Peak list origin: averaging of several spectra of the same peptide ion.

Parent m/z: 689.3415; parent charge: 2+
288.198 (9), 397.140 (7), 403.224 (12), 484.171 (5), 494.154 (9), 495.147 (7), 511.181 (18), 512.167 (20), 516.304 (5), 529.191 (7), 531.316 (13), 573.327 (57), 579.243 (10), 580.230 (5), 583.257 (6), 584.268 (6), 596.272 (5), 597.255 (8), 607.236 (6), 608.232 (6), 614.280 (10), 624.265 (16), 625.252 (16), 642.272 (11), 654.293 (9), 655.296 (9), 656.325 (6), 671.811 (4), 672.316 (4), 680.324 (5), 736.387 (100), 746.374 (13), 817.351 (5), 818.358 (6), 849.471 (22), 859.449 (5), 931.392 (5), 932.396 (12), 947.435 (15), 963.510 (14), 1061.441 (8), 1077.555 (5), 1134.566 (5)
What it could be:
1. EGGGNNIYGLDLR	99%
PTMs: none; Chemical formula: C58H92N18O21; Explained intensity: 65%; Bonds covered: 9 of 12
Peak annotations:
288.198 9 y2
397.140 7 b5-18
403.224 12 y3
484.171 5 unassigned
494.154 9 unassigned
495.147 7 unassigned
511.181 18 b6-18
512.167 20 b6-17
516.304 5 y4
529.191 7 b6
531.316 13 unassigned
573.327 57 y5
579.243 10 unassigned
580.230 5 unassigned
583.257 6 unassigned
584.268 6 unassigned
596.272 5 unassigned
597.255 8 unassigned
607.236 6 unassigned
608.232 6 unassigned
614.280 10 a7
624.265 16 b7-18
625.252 16 b7-17
642.272 11 b7
654.293 9 unassigned
655.296 9 unassigned
656.325 6 unassigned
671.811 4 unassigned
672.316 4 unassigned
680.324 5 parent-18^2
736.387 100 y6
746.374 13 unassigned
817.351 5 unassigned
818.358 6 unassigned
849.471 22 y7
859.449 5 unassigned
931.392 5 unassigned
932.396 12 unassigned
947.435 15 unassigned
963.510 14 y8
1061.441 8 unassigned
1077.555 5 y9
1134.566 5 y10

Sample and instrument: This one is from Zea mays. Precursor fragmentation: CID.